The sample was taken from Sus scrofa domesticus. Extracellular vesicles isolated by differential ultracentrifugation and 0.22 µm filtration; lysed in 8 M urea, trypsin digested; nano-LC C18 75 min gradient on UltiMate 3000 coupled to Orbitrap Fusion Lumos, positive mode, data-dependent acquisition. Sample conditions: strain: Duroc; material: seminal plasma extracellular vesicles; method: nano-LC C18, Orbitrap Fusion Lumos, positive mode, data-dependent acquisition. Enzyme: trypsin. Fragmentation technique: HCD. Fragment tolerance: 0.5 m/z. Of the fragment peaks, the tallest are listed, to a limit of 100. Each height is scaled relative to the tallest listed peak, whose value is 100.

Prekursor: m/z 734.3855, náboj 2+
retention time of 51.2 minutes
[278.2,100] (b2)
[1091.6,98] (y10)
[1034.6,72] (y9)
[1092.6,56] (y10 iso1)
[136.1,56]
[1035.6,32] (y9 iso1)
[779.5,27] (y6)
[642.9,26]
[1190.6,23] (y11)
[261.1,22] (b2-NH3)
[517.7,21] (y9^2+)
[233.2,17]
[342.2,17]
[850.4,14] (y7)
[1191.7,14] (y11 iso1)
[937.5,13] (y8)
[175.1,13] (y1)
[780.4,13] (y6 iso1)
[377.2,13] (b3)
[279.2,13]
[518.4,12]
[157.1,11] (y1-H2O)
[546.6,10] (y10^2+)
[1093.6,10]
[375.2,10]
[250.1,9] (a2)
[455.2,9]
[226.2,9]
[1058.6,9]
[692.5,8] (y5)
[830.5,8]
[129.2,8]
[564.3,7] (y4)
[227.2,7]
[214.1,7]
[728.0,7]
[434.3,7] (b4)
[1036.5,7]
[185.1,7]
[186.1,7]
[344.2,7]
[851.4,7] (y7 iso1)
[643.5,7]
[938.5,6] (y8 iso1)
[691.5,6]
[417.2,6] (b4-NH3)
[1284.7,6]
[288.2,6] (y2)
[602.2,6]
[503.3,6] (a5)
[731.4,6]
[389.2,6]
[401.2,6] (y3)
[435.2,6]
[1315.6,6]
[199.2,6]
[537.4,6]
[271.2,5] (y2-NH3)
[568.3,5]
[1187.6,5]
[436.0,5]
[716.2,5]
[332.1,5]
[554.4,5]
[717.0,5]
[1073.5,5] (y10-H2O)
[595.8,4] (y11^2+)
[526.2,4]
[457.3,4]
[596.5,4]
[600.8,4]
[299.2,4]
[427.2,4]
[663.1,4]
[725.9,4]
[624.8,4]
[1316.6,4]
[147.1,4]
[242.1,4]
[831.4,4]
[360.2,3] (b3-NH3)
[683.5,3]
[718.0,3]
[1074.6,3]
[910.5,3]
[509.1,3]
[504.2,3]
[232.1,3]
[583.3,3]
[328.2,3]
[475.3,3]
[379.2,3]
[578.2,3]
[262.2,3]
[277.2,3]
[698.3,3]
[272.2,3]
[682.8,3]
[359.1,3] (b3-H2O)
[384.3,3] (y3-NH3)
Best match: YNVGPSASQYLLR - very high
PTMs: none; Chemical formula: C66H102N18O20; Calculated monoisotopic mass: 1466.7518 Da; Error: +3.2 ppm; Share of listed intensity explained: 59%; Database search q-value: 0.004; Residues whose order the peaks leave open: Y1-N2